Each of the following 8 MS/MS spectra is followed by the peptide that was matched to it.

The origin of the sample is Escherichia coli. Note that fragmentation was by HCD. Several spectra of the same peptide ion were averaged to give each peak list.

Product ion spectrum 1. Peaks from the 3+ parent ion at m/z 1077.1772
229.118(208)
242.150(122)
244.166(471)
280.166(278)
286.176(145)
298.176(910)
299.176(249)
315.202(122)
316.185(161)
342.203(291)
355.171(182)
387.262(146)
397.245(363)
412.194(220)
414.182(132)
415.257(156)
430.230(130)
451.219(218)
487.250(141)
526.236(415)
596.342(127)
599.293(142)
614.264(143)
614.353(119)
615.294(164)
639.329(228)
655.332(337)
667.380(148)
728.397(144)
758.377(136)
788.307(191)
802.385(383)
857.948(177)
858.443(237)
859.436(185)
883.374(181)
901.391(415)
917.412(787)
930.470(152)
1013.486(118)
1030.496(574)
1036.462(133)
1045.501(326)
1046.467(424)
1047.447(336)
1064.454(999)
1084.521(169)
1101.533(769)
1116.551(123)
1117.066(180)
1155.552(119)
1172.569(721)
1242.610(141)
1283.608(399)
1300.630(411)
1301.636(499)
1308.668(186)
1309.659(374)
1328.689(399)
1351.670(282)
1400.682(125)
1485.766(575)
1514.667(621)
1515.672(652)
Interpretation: E(-18.01)FDTEIPDEEAEKITTVQAAIDYINGHQA (good)
Modifications: cyclisation to pyroglutamate on E1
Fragment annotation:
229.118(208) (n/a)
242.150(122) (n/a)
244.166(471) (n/a)
280.166(278) (n/a)
286.176(145) (n/a)
298.176(910) (ITT-H2O internal)
299.176(249) (VQA internal)
315.202(122) (n/a)
316.185(161) (ITT internal)
342.203(291) (n/a)
355.171(182) (y_3)
387.262(146) (n/a)
397.245(363) (n/a)
412.194(220) (y_4)
414.182(132) (n/a)
415.257(156) (ITTV internal)
430.230(130) (TTVQ internal)
451.219(218) (n/a)
487.250(141) (n/a)
526.236(415) (y_5)
596.342(127) (n/a)
599.293(142) (n/a)
614.264(143) (n/a)
614.353(119) (n/a)
615.294(164) (n/a)
639.329(228) (n/a)
655.332(337) (n/a)
667.380(148) (n/a)
728.397(144) (n/a)
758.377(136) (n/a)
788.307(191) (n/a)
802.385(383) (y_7)
857.948(177) (y_16 2+)
858.443(237) (y_16 2+ M+1)
859.436(185) (n/a)
883.374(181) (n/a)
901.391(415) (n/a)
917.412(787) (y_8)
930.470(152) (n/a)
1013.486(118) (n/a)
1030.496(574) (y_9)
1036.462(133) (n/a)
1045.501(326) (n/a)
1046.467(424) (n/a)
1047.447(336) (n/a)
1064.454(999) (n/a)
1084.521(169) (n/a)
1101.533(769) (y_10)
1116.551(123) (n/a)
1117.066(180) (n/a)
1155.552(119) (y_11-NH3)
1172.569(721) (y_11)
1242.610(141) (n/a)
1283.608(399) (y_12-NH3)
1300.630(411) (y_12)
1301.636(499) (y_12 M+1)
1308.668(186) (n/a)
1309.659(374) (n/a)
1328.689(399) (n/a)
1351.670(282) (n/a)
1400.682(125) (n/a)
1485.766(575) (n/a)
1514.667(621) (n/a)
1515.672(652) (n/a)

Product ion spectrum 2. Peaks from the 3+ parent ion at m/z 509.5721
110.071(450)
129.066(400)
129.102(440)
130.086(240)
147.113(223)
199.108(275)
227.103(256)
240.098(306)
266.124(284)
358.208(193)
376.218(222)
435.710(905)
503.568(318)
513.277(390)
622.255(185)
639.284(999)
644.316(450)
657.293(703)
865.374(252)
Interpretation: EQQRDPEMHQTK (good)
Modifications: none
Fragment annotation:
110.071(450) (Imm-H)
129.066(400) (n/a)
129.102(440) (y_1-H2O)
130.086(240) (y_1-NH3)
147.113(223) (y_1)
199.108(275) (PE-CO internal)
227.103(256) (PE internal)
240.098(306) (b_2-H2O)
266.124(284) (HQ internal)
358.208(193) (y_3-H2O)
376.218(222) (y_3)
435.710(905) (y_7 2+)
503.568(318) (prec-H2O 3+)
513.277(390) (y_4)
622.255(185) (n/a)
639.284(999) (b_5-H2O)
644.316(450) (y_5)
657.293(703) (b_5)
865.374(252) (b_7-H2O)

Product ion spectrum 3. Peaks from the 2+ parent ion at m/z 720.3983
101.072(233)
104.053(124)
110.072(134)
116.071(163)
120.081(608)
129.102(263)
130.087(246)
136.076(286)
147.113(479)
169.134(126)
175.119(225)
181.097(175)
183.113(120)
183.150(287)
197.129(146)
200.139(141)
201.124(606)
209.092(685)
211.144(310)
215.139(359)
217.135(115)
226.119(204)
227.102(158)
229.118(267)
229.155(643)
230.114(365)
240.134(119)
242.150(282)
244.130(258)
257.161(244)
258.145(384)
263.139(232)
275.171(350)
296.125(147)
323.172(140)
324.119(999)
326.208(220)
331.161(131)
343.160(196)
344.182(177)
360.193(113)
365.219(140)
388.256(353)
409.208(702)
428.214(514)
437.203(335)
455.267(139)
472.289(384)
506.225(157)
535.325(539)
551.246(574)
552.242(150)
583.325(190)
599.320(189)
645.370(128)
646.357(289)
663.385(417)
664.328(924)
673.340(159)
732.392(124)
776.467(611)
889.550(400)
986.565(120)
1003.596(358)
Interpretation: E(-18.01)PDLNLLQFLQK (firm)
Modifications: cyclisation to pyroglutamate on E1
Fragment annotation:
101.072(233) (Imm-Q)
104.053(124) (n/a)
110.072(134) (n/a)
116.071(163) (n/a)
120.081(608) (Imm-F)
129.102(263) (y_1-H2O)
130.087(246) (y_1-NH3)
136.076(286) (n/a)
147.113(479) (y_1)
169.134(126) (n/a)
175.119(225) (n/a)
181.097(175) (a_2)
183.113(120) (n/a)
183.150(287) (n/a)
197.129(146) (n/a)
200.139(141) (n/a)
201.124(606) (DL-CO internal)
209.092(685) (b_2)
211.144(310) (n/a)
215.139(359) (n/a)
217.135(115) (n/a)
226.119(204) (n/a)
227.102(158) (n/a)
229.118(267) (DL internal)
229.155(643) (n/a)
230.114(365) (n/a)
240.134(119) (n/a)
242.150(282) (LQ internal)
244.130(258) (n/a)
257.161(244) (y_2-H2O)
258.145(384) (y_2-NH3)
263.139(232) (n/a)
275.171(350) (y_2)
296.125(147) (a_3)
323.172(140) (n/a)
324.119(999) (b_3)
326.208(220) (n/a)
331.161(131) (n/a)
343.160(196) (DLN internal)
344.182(177) (n/a)
360.193(113) (n/a)
365.219(140) (n/a)
388.256(353) (y_3)
409.208(702) (a_4)
428.214(514) (n/a)
437.203(335) (b_4)
455.267(139) (n/a)
472.289(384) (n/a)
506.225(157) (n/a)
535.325(539) (y_4)
551.246(574) (b_5)
552.242(150) (b_5 M+1)
583.325(190) (n/a)
599.320(189) (n/a)
645.370(128) (n/a)
646.357(289) (y_5-NH3)
663.385(417) (y_5)
664.328(924) (b_6)
673.340(159) (n/a)
732.392(124) (n/a)
776.467(611) (y_6)
889.550(400) (y_7)
986.565(120) (y_8-NH3)
1003.596(358) (y_8)

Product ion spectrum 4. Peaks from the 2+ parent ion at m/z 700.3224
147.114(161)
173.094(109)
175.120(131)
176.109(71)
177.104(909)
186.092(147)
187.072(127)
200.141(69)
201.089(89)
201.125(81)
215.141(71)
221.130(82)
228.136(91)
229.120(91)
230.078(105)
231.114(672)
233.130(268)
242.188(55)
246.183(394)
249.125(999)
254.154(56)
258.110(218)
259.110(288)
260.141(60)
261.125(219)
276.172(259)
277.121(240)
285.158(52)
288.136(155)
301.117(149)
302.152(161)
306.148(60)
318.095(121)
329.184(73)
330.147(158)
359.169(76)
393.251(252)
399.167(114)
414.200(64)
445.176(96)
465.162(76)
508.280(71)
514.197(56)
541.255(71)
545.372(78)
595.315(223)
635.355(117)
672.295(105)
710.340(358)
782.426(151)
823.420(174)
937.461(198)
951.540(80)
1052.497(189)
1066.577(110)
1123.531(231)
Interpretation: EFADNLDSDFKV (firm)
Modifications: none
Fragment annotation:
147.114(161) (n/a)
173.094(109) (n/a)
175.120(131) (n/a)
176.109(71) (n/a)
177.104(909) (n/a)
186.092(147) (n/a)
187.072(127) (AD internal)
200.141(69) (NL-CO internal)
201.089(89) (n/a)
201.125(81) (LD-CO internal)
215.141(71) (n/a)
221.130(82) (n/a)
228.136(91) (NL internal)
229.120(91) (LD internal)
230.078(105) (DN internal)
231.114(672) (n/a)
233.130(268) (n/a)
242.188(55) (n/a)
246.183(394) (y_2)
249.125(999) (a_2)
254.154(56) (n/a)
258.110(218) (n/a)
259.110(288) (b_2-H2O)
260.141(60) (n/a)
261.125(219) (n/a)
276.172(259) (FK internal)
277.121(240) (b_2)
285.158(52) (n/a)
288.136(155) (n/a)
301.117(149) (ADN internal)
302.152(161) (n/a)
306.148(60) (n/a)
318.095(121) (DSD internal)
329.184(73) (n/a)
330.147(158) (b_3-H2O)
359.169(76) (n/a)
393.251(252) (y_3)
399.167(114) (n/a)
414.200(64) (ADNL internal)
445.176(96) (b_4-H2O)
465.162(76) (DSDF internal)
508.280(71) (y_4)
514.197(56) (n/a)
541.255(71) (n/a)
545.372(78) (n/a)
595.315(223) (y_5)
635.355(117) (n/a)
672.295(105) (b_6-H2O)
710.340(358) (y_6)
782.426(151) (n/a)
823.420(174) (y_7)
937.461(198) (y_8)
951.540(80) (n/a)
1052.497(189) (y_9)
1066.577(110) (n/a)
1123.531(231) (y_10)

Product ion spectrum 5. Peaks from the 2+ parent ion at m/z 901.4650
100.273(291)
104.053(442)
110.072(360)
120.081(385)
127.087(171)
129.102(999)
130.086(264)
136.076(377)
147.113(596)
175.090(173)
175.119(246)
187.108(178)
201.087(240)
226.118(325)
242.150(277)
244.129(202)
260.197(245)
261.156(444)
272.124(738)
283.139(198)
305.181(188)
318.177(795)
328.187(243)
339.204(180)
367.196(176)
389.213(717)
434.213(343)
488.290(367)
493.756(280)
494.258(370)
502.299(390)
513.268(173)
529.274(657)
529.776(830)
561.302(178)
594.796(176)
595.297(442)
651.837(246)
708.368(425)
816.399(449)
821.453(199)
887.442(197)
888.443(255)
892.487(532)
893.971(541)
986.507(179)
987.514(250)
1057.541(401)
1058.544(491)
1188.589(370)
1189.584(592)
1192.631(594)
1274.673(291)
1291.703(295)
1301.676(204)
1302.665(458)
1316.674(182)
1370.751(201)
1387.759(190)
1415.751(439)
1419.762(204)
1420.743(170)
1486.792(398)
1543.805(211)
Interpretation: DVLMEHVN(+0.98)VLYPMLK (good)
Modifications: deamidation on N8
Fragment annotation:
100.273(291) (n/a)
104.053(442) (Imm-M)
110.072(360) (Imm-H)
120.081(385) (n/a)
127.087(171) (n/a)
129.102(999) (y_1-H2O)
130.086(264) (y_1-NH3)
136.076(377) (Imm-Y)
147.113(596) (y_1)
175.090(173) (n/a)
175.119(246) (n/a)
187.108(178) (a_2)
201.087(240) (n/a)
226.118(325) (n/a)
242.150(277) (n/a)
244.129(202) (n/a)
260.197(245) (y_2)
261.156(444) (n/a)
272.124(738) (n/a)
283.139(198) (n/a)
305.181(188) (n/a)
318.177(795) (n/a)
328.187(243) (b_3)
339.204(180) (n/a)
367.196(176) (n/a)
389.213(717) (n/a)
434.213(343) (n/a)
488.290(367) (y_4)
493.756(280) (n/a)
494.258(370) (n/a)
502.299(390) (n/a)
513.268(173) (n/a)
529.274(657) (n/a)
529.776(830) (n/a)
561.302(178) (n/a)
594.796(176) (n/a)
595.297(442) (n/a)
651.837(246) (n/a)
708.368(425) (n/a)
816.399(449) (n/a)
821.453(199) (n/a)
887.442(197) (n/a)
888.443(255) (n/a)
892.487(532) (prec-H2O 2+)
893.971(541) (n/a)
986.507(179) (n/a)
987.514(250) (n/a)
1057.541(401) (n/a)
1058.544(491) (n/a)
1188.589(370) (n/a)
1189.584(592) (n/a)
1192.631(594) (n/a)
1274.673(291) (n/a)
1291.703(295) (n/a)
1301.676(204) (n/a)
1302.665(458) (n/a)
1316.674(182) (n/a)
1370.751(201) (n/a)
1387.759(190) (n/a)
1415.751(439) (n/a)
1419.762(204) (n/a)
1420.743(170) (n/a)
1486.792(398) (n/a)
1543.805(211) (n/a)

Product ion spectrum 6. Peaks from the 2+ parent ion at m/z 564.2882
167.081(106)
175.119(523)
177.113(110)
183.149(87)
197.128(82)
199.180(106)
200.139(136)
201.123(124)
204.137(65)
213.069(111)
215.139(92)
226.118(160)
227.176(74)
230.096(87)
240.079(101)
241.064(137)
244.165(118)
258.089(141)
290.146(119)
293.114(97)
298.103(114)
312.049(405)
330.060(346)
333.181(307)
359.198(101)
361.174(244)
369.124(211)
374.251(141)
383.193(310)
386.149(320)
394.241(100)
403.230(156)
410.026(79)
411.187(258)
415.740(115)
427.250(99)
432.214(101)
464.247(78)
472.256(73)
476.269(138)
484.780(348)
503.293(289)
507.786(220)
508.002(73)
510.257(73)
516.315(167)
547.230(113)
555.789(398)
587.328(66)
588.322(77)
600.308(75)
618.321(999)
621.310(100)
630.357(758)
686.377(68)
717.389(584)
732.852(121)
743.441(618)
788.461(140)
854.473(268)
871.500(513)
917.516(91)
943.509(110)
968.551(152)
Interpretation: E(-18.01)ADLVDEAKR (firm)
Modifications: cyclisation to pyroglutamate on E1
Fragment annotation:
167.081(106) (n/a)
175.119(523) (y_1)
177.113(110) (n/a)
183.149(87) (n/a)
197.128(82) (n/a)
199.180(106) (n/a)
200.139(136) (n/a)
201.123(124) (n/a)
204.137(65) (n/a)
213.069(111) (n/a)
215.139(92) (n/a)
226.118(160) (n/a)
227.176(74) (n/a)
230.096(87) (n/a)
240.079(101) (n/a)
241.064(137) (n/a)
244.165(118) (n/a)
258.089(141) (n/a)
290.146(119) (n/a)
293.114(97) (n/a)
298.103(114) (b_3)
312.049(405) (n/a)
330.060(346) (n/a)
333.181(307) (n/a)
359.198(101) (y_6 2+)
361.174(244) (n/a)
369.124(211) (n/a)
374.251(141) (y_3)
383.193(310) (a_4)
386.149(320) (n/a)
394.241(100) (n/a)
403.230(156) (n/a)
410.026(79) (n/a)
411.187(258) (b_4)
415.740(115) (y_7 2+)
427.250(99) (n/a)
432.214(101) (n/a)
464.247(78) (y_8-H2O 2+)
472.256(73) (n/a)
476.269(138) (n/a)
484.780(348) (n/a)
503.293(289) (y_4)
507.786(220) (n/a)
508.002(73) (n/a)
510.257(73) (b_5)
516.315(167) (n/a)
547.230(113) (n/a)
555.789(398) (n/a)
587.328(66) (n/a)
588.322(77) (n/a)
600.308(75) (y_5-H2O)
618.321(999) (y_5)
621.310(100) (n/a)
630.357(758) (n/a)
686.377(68) (n/a)
717.389(584) (y_6)
732.852(121) (n/a)
743.441(618) (n/a)
788.461(140) (n/a)
854.473(268) (n/a)
871.500(513) (n/a)
917.516(91) (n/a)
943.509(110) (n/a)
968.551(152) (n/a)

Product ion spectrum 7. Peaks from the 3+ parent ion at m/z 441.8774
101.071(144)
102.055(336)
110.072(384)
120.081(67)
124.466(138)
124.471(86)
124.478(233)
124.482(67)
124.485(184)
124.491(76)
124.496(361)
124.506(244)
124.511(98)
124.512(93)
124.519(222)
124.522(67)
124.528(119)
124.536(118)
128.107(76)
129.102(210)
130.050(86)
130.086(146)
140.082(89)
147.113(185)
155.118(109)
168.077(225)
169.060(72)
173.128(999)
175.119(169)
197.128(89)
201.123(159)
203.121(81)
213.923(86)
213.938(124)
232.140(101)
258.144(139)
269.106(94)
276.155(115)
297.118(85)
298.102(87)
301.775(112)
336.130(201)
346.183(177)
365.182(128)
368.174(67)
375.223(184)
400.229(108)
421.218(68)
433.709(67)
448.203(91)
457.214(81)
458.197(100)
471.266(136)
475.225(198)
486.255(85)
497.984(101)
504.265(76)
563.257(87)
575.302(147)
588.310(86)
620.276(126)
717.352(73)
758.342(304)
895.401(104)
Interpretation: E(-18.01)SHLNGEAEVEK (firm)
Modifications: cyclisation to pyroglutamate on E1
Fragment annotation:
101.071(144) (n/a)
102.055(336) (Imm-E)
110.072(384) (Imm-H)
120.081(67) (n/a)
124.466(138) (n/a)
124.471(86) (n/a)
124.478(233) (n/a)
124.482(67) (n/a)
124.485(184) (n/a)
124.491(76) (n/a)
124.496(361) (n/a)
124.506(244) (n/a)
124.511(98) (n/a)
124.512(93) (n/a)
124.519(222) (n/a)
124.522(67) (n/a)
124.528(119) (n/a)
124.536(118) (n/a)
128.107(76) (n/a)
129.102(210) (y_1-H2O)
130.050(86) (n/a)
130.086(146) (y_1-NH3)
140.082(89) (n/a)
147.113(185) (y_1)
155.118(109) (n/a)
168.077(225) (n/a)
169.060(72) (n/a)
173.128(999) (n/a)
175.119(169) (n/a)
197.128(89) (n/a)
201.123(159) (n/a)
203.121(81) (n/a)
213.923(86) (n/a)
213.938(124) (n/a)
232.140(101) (n/a)
258.144(139) (y_2-H2O)
269.106(94) (n/a)
276.155(115) (y_2)
297.118(85) (n/a)
298.102(87) (n/a)
301.775(112) (n/a)
336.130(201) (b_3)
346.183(177) (n/a)
365.182(128) (n/a)
368.174(67) (n/a)
375.223(184) (y_3)
400.229(108) (n/a)
421.218(68) (n/a)
433.709(67) (n/a)
448.203(91) (n/a)
457.214(81) (n/a)
458.197(100) (n/a)
471.266(136) (n/a)
475.225(198) (n/a)
486.255(85) (y_4-H2O)
497.984(101) (n/a)
504.265(76) (y_4)
563.257(87) (b_5)
575.302(147) (y_5)
588.310(86) (n/a)
620.276(126) (b_6)
717.352(73) (n/a)
758.342(304) (n/a)
895.401(104) (n/a)

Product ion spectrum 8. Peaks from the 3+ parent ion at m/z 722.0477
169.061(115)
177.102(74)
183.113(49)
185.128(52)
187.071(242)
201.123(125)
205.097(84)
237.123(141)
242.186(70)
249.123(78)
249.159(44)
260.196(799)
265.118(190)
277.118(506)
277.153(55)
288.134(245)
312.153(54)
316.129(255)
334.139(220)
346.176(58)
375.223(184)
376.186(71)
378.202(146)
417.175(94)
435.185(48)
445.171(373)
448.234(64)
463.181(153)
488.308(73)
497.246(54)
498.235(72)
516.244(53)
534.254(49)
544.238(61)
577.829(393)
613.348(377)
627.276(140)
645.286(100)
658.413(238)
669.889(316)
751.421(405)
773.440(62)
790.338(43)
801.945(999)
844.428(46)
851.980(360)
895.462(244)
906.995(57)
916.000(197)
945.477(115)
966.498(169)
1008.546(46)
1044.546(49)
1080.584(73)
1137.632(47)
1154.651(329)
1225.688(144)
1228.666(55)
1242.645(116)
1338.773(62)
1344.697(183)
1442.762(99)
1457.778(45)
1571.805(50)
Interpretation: EGFEVTYLAPQRN(+0.98)GIIDLK (firm)
Modifications: deamidation on N13
Fragment annotation:
169.061(115) (b_2-H2O)
177.102(74) (GF-CO internal)
183.113(49) (VT-H2O internal)
185.128(52) (LA internal)
187.071(242) (b_2)
201.123(125) (VT internal)
205.097(84) (GF internal)
237.123(141) (TY-CO internal)
242.186(70) (y_2-H2O)
249.123(78) (FE-CO internal)
249.159(44) (YL-CO internal)
260.196(799) (y_2)
265.118(190) (TY internal)
277.118(506) (FE internal)
277.153(55) (YL internal)
288.134(245) (n/a)
312.153(54) (n/a)
316.129(255) (b_3-H2O)
334.139(220) (b_3)
346.176(58) (n/a)
375.223(184) (y_3)
376.186(71) (FEV internal)
378.202(146) (TYL internal)
417.175(94) (n/a)
435.185(48) (a_4)
445.171(373) (b_4-H2O)
448.234(64) (n/a)
463.181(153) (b_4)
488.308(73) (y_4)
497.246(54) (PQRN(+0.98) internal)
498.235(72) (n/a)
516.244(53) (n/a)
534.254(49) (n/a)
544.238(61) (b_5-H2O)
577.829(393) (y_10 2+)
613.348(377) (y_11 2+)
627.276(140) (n/a)
645.286(100) (b_6-H2O)
658.413(238) (y_6)
669.889(316) (y_12 2+)
751.421(405) (y_13 2+)
773.440(62) (y_7)
790.338(43) (n/a)
801.945(999) (y_14 2+)
844.428(46) (n/a)
851.980(360) (n/a)
895.462(244) (b_16 2+)
906.995(57) (y_16-H2O 2+)
916.000(197) (y_16 2+)
945.477(115) (n/a)
966.498(169) (n/a)
1008.546(46) (n/a)
1044.546(49) (n/a)
1080.584(73) (n/a)
1137.632(47) (y_10-NH3)
1154.651(329) (y_10)
1225.688(144) (y_11)
1228.666(55) (n/a)
1242.645(116) (n/a)
1338.773(62) (y_12)
1344.697(183) (n/a)
1442.762(99) (n/a)
1457.778(45) (n/a)
1571.805(50) (n/a)